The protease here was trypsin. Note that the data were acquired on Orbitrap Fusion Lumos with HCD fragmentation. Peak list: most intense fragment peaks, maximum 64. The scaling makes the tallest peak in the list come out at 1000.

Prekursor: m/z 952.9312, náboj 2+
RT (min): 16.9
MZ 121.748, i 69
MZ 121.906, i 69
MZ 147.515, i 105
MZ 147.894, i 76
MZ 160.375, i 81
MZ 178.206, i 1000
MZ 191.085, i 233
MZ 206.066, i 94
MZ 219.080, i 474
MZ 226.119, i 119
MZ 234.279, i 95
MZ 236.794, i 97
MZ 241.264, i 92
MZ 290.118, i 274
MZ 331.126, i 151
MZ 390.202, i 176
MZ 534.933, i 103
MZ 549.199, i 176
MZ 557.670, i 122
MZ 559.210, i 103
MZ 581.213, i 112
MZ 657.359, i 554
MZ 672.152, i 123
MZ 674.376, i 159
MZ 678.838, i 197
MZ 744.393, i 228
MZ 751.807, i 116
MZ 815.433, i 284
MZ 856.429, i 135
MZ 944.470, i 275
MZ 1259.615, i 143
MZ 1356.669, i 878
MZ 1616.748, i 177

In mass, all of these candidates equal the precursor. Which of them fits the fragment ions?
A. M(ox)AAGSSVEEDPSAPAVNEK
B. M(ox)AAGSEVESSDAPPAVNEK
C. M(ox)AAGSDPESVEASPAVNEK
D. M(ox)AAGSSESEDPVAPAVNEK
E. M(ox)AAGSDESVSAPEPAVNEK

C
Matched b and y fragment ions: 5 for A, 4 for B, 11 for C, 4 for D and 7 for E.

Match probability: 99%
Explained peaks: a2 = 191.085; b2 = 219.080; b3-CH4SO = 226.119; b3 = 290.118; AGSD internal = 331.126; y3 = 390.202; b6 = 549.199; y6 = 657.359; y13++ = 678.838; y7 = 744.393; y8 = 815.433; y9 = 944.470; y12 = 1259.615; y13 = 1356.669